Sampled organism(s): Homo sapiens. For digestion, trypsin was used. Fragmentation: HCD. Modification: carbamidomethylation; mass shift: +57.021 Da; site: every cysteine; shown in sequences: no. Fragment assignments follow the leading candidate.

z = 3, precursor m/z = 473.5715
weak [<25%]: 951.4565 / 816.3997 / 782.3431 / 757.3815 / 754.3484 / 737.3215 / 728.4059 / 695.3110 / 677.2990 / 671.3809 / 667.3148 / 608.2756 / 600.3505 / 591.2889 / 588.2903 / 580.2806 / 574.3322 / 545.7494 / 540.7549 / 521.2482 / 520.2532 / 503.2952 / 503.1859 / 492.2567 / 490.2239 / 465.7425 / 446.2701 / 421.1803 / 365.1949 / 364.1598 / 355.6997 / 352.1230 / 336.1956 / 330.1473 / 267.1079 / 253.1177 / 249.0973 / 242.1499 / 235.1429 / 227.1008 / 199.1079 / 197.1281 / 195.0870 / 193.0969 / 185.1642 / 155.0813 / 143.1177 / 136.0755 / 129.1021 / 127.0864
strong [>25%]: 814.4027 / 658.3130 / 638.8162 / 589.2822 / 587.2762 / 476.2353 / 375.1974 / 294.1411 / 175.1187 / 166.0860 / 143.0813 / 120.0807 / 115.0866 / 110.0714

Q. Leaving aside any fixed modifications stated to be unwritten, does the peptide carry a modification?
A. No modification to report.

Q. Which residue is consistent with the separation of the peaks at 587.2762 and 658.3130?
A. The spacing of 71.0368 matches alanine (A), whose residue mass is 71.0371.

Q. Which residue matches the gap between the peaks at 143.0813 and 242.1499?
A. A gap of 99.0686 fits valine (V), residue mass 99.0684.

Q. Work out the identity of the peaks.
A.
175.1187	y1
375.1974	y3
490.2239	y4
587.2762	y5
294.1411	y5^2+
658.3130	y6
757.3815	y7
814.4027	y8
951.4565	y9
476.2353	y9^2+
540.7549	y10^2+
589.2822	y11^2+
638.8162	y12^2+
143.0813	b2
242.1499	b3
580.2806	y11-H2O^2+
115.0866	a2
195.0870	HG internal
197.1281	VP internal
199.1079	PE-CO internal
227.1008	PE internal
249.0973	EH-H2O internal
267.1079	EH internal
364.1598	PEH internal
365.1949	HGVA internal
421.1803	PEHG internal
520.2532	PEHGV internal
591.2889	PEHGVA internal
110.0714	imm. H

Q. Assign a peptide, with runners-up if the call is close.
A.
#1 AAVPEHGVAPDAER (confidence 0.99)

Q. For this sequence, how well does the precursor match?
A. -1.6 ppm, based on a calculated m/z of 473.5723.